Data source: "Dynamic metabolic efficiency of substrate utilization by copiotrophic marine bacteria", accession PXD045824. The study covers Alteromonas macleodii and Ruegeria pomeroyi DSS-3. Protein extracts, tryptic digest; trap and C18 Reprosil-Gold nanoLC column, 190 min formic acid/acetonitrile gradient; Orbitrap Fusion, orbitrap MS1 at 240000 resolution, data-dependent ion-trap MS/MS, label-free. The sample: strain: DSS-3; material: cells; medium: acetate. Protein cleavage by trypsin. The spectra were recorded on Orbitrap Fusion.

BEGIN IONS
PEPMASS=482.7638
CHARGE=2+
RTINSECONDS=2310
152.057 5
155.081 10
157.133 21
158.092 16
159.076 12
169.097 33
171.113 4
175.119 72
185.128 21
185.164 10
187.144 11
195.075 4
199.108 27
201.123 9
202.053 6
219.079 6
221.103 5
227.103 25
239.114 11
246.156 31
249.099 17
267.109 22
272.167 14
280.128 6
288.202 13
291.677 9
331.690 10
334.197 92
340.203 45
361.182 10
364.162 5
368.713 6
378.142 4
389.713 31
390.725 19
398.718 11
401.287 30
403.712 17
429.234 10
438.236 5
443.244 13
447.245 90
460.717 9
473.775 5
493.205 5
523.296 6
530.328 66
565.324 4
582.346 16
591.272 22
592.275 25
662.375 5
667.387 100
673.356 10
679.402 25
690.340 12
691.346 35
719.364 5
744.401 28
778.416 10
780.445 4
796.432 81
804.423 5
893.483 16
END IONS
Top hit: APEHEILR (confidence 99%)
Molecular formula: C42H69N13O13; Calculated monoisotopic mass: 963.5138 Da; Cleavages seen: 7 of 7; Source protein: Glycosyl transferase, group 2 family protein (SPO1444, Q5LTH0); Residues: 27-34; Precursor neutral mass: 963.513 Da; Stretches of unproven order: none
Peak assignments:
158.09	y1-NH3
169.10	b2
175.12	y1
199.11	int. PE-CO
227.10	int. PE
239.11	int. EH-CO
249.10	int. EH-H2O
267.11	int. EH
280.13	b3-H2O
288.20	y2
334.20	y5^2+
364.16	int. PEH
389.71	y6-H2O^2+
398.72	y6^2+
401.29	y3
438.24	y7-H2O^2+
447.25	y7^2+
493.21	int. PEHE
530.33	y4
667.39	y5
778.42	y6-H2O
796.43	y6
893.48	y7